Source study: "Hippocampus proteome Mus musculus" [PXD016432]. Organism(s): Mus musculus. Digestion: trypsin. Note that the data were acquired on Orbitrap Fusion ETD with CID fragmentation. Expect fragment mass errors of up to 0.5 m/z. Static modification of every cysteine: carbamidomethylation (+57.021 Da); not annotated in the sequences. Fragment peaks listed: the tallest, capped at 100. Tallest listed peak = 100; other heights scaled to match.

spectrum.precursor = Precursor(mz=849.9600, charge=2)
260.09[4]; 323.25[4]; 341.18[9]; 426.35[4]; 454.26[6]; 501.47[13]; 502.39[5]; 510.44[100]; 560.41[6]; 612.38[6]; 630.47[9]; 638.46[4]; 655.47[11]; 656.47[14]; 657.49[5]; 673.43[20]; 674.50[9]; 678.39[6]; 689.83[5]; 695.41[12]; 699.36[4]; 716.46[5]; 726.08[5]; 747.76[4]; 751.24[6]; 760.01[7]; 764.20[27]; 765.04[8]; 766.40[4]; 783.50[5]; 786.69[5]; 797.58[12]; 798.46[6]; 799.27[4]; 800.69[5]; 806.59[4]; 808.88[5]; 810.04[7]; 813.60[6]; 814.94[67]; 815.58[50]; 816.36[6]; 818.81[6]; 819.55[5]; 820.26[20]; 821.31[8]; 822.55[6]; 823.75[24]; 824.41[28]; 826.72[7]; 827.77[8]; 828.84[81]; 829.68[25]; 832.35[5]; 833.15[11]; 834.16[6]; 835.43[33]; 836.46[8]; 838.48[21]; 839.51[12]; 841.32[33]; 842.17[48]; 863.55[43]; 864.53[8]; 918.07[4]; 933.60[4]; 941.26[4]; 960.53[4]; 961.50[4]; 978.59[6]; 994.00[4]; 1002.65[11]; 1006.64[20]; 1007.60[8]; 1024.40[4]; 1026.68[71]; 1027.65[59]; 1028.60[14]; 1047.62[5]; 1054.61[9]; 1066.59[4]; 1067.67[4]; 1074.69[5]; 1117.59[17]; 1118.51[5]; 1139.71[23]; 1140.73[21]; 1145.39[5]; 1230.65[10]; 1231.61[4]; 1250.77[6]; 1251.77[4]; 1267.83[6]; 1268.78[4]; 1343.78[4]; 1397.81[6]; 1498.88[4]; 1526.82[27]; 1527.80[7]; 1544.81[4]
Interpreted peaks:
630.47	y5
800.69	y7 +AV
1026.68	y9 +PE
1139.71	y10 +L
1267.83	y11 +K
1526.82	y13 +MQ
764.20	y13++
560.41	b4
673.43	b5 +L
612.38	y5-H2O
783.50	y7-NH3
1250.77	y11-NH3
655.47	b5-H2O
656.47	b5-NH3
841.32	prec-H2O++
657.49	b5-NH3 iso1
674.50	b5 iso1
1027.65	y9 iso1
1140.73	y10 iso1
1251.77	y11-NH3 iso1
1268.78	y11 iso1
1527.80	y13 iso1
Best candidate: [Carbamyl]-EMQKLPEAVQLIEK
ID confidence: 0.85
PTMs: carbamylation on the N-terminus
Calculated monoisotopic mass: 1697.9022 Da
Matched intensity: 28%
Cleavages seen: 6 of 13
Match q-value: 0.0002
Species: Mus musculus
Residues whose order the peaks leave open: M2-Q3, P6-E7, A8-V9, Q10-K14